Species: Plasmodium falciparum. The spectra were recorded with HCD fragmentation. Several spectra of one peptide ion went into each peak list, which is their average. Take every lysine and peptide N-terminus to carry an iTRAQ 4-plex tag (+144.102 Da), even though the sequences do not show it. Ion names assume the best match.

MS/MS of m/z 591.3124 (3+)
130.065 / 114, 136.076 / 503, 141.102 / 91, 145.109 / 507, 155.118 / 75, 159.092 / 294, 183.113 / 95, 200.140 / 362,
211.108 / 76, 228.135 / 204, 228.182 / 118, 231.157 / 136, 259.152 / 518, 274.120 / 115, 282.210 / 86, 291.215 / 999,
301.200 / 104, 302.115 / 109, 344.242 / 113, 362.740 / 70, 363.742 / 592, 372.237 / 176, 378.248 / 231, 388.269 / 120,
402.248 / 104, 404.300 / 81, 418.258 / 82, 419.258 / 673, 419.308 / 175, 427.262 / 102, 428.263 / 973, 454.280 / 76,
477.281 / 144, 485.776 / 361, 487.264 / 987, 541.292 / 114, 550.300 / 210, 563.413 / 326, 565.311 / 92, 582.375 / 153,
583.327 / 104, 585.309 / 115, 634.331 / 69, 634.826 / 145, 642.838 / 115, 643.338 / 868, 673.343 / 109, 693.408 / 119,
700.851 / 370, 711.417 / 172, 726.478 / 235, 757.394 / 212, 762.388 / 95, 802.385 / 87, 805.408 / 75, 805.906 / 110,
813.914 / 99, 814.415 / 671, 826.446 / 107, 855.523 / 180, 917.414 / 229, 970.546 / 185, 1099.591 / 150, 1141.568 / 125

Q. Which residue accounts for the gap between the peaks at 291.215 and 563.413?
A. That is a gap of 272.198, so it matches lysine (K) with an iTRAQ 4-plex tag (residue mass 272.197).

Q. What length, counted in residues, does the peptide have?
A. Residues: 10.

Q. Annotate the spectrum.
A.
m/z 291.22: y_1
m/z 487.26: b_3
m/z 428.26: y_4^2
m/z 643.34: y_7^2
m/z 419.26: y_4-H2O^2
m/z 363.74: y_3^2
m/z 259.15: b_1
m/z 145.11: cleaved tag
m/z 136.08: immonium Y
m/z 700.85: y_8^2
m/z 485.78: y_5^2
m/z 563.41: y_2
m/z 159.09: immonium W
m/z 726.48: y_3
m/z 917.41: b_6
m/z 757.39: y_9^2
m/z 550.30: y_6^2
m/z 970.55: y_5
m/z 855.52: y_4
m/z 372.24: b_2
m/z 1099.59: y_6
m/z 634.83: y_7-NH3^2
m/z 231.16: a_1
m/z 274.12: internal-DW-CO
m/z 585.31: p-H2O^3
m/z 541.29: y_6-H2O^2
m/z 344.24: a_2
m/z 673.34: b_4
m/z 302.12: internal-DW
m/z 565.31: internal-EYK
m/z 802.39: b_5
m/z 282.21: y_2^2
m/z 634.33: y_7-H2O^2

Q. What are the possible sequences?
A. NIDWEDEYKK
Chance of being right: 0.99